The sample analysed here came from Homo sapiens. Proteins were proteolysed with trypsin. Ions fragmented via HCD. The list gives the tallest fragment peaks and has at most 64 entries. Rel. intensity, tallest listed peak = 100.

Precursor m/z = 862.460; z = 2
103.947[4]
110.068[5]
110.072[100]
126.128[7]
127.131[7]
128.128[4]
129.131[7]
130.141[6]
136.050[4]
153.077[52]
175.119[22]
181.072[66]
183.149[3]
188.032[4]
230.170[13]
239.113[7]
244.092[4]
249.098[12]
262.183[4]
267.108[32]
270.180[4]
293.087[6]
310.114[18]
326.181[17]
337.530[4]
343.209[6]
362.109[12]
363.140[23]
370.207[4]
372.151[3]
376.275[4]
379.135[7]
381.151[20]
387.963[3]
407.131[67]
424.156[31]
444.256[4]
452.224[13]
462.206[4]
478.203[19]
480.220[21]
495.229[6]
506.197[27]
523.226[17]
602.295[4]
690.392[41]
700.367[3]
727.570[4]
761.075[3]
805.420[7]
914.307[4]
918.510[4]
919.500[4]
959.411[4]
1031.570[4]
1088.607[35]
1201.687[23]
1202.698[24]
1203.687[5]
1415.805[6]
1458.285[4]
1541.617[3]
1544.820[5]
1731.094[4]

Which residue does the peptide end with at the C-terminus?
R (arginine).

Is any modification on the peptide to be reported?
Yes, this peptide carries carbamylation on the N-terminus.

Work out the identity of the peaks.
y1 = 175.119 | y3 = 343.209 | y4 = 444.256 | y6 = 690.392 | y7 = 805.420 | y8 = 918.510 | y10 = 1088.607 | y11 = 1201.687 | b1 = 181.072 | b2 = 310.114 | b3 = 424.156 | b4 = 523.226 | b8 = 919.500 | y3-17 = 326.181 | b3-17 = 407.131 | b4-17 = 506.197 | a1 = 153.077 | a4 = 495.229 | EN internal = 244.092 | VIG internal = 270.180 | H immonium = 110.072 | y11 iso1 = 1202.698

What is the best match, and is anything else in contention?
(carb)-HENVIGLLDVFTPAR
Posterior probability: 99%